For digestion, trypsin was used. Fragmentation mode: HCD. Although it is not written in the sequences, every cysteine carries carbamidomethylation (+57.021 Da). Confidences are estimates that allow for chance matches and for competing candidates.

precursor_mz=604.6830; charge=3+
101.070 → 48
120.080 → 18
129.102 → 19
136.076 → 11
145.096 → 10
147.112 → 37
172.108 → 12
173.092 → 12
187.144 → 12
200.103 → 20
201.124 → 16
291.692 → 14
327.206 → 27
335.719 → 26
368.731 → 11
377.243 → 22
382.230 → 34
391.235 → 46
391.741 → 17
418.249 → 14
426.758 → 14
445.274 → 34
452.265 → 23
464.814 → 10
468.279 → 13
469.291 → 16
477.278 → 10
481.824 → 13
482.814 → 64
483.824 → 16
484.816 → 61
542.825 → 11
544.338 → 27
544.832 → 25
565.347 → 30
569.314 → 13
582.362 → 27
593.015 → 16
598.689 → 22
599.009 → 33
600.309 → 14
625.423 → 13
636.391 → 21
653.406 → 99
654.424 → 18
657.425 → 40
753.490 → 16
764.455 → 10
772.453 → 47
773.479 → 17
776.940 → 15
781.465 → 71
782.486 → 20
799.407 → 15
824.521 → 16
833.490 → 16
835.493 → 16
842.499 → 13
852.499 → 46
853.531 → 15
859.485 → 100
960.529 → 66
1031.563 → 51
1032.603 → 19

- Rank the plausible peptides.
  QARILAQATSDLVNAIK, near certain

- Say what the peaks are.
  a1 = 101.07, y1-H2O = 129.10, internal AT-CO = 145.10, y1 = 147.11, a2 = 172.11, internal AT = 173.09, b2 = 200.10, b5²⁺ = 291.69, b6²⁺ = 327.21, b7-H2O²⁺ = 382.23, b7²⁺ = 391.24, b8²⁺ = 426.76, y4 = 445.27, b4-NH3 = 452.27, b9-H2O²⁺ = 468.28, b4 = 469.29, b9²⁺ = 477.28, y5 = 544.34, b5-NH3 = 565.35, b5 = 582.36, precursor-NH3³⁺ = 599.01, b6 = 653.41, y6 = 657.43, y7 = 772.45, b7 = 781.47, y16-H2O²⁺ = 833.49, y16²⁺ = 842.50, b8 = 852.50, y8 = 859.49, y9 = 960.53, y10 = 1031.56

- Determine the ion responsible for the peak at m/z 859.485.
  The signal at m/z 859.485 corresponds to y8, namely the last 8 residues (SDLVNAIK), charge 1+.

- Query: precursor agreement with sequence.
  Expected m/z 604.6828; deviation +0.4 ppm.

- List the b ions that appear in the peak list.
  b2, b4, b5, b6, b7, b8 and b9.